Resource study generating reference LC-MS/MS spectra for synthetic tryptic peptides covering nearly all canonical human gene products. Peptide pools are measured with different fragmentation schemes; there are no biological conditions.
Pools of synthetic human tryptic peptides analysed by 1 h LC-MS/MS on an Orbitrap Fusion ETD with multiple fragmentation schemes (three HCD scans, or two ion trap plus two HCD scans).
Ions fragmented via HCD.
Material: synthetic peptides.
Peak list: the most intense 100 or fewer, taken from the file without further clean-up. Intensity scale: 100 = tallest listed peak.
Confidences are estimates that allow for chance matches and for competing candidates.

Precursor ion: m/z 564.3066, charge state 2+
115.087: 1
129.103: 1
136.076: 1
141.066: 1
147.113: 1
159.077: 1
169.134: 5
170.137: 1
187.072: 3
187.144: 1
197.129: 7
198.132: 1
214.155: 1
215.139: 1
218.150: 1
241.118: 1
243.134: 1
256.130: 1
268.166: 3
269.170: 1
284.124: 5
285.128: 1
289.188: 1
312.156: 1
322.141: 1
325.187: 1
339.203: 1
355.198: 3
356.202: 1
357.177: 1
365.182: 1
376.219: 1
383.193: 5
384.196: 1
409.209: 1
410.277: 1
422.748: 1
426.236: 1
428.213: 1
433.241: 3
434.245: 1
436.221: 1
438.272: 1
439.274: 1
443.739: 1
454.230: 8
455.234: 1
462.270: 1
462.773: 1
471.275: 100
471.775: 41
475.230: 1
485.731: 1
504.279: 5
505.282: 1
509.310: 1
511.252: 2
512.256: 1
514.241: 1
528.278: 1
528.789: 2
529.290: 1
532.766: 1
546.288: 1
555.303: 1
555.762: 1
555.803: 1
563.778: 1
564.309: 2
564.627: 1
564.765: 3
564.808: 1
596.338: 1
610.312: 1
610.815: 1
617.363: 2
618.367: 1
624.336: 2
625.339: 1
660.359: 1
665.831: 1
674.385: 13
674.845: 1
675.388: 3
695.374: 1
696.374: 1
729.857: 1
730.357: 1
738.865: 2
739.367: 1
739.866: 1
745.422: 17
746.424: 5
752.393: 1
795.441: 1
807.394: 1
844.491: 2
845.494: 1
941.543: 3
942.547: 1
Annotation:
y(1)-H2O 129.103
y(1) 147.113
a(2) 159.077
internal-PV-CO 169.134
internal-PV-CO 13C 170.137
b(2) 187.072
internal-PV 197.129
internal-PV 13C 198.132
y(2) 218.150
a(3) 256.130
internal-PVA 268.166
internal-PVA 13C 269.170
b(3) 284.124
b(3) 13C 285.128
y(3) 289.188
internal-DPV 312.156
internal-PVAG 325.187
a(4) 355.198
a(4) 13C 356.202
b(4)-H2O 365.182
y(4) 376.219
b(4) 383.193
b(4) 13C 384.196
y(10) 2+ 422.748
a(5) 426.236
y(5) 433.241
y(5) 13C 434.245
b(5)-H2O 436.221
internal-PVAGI 438.272
internal-PVAGI 13C 439.274
b(5) 454.230
b(5) 13C 455.234
y(11)-H2O 2+ 462.270
y(11)-H2O 2+ 13C 462.773
y(11) 2+ 471.275
y(11) 2+ 13C 471.775
y(6) 504.279
y(6) 13C 505.282
internal-PVAGIA 509.310
b(6) 511.252
b(6) 13C 512.256
y(12) 2+ 528.789
y(12) 2+ 13C 529.290
precursor-H2O 2+ 555.303
precursor-H2O 2+ 13C 555.803
precursor 2+ 564.309
precursor 2+ 13C 564.808
a(7) 596.338
y(7) 617.363
y(7) 13C 618.367
b(7) 624.336
b(7) 13C 625.339
y(8) 674.385
y(8) 13C 675.388
b(8) 695.374
b(8) 13C 696.374
y(9) 745.422
y(9) 13C 746.424
b(9) 752.393
y(10) 844.491
y(10) 13C 845.494
y(11) 941.543
y(11) 13C 942.547
First choice: ADPVAGIAGSAAK (confidence 0.99)
Chemical formula: C48H82N14O17
Precursor error: +0.4 ppm
Explained intensity: 94%
Backbone bonds with an ion: 12 of 12
Order taken from the database: none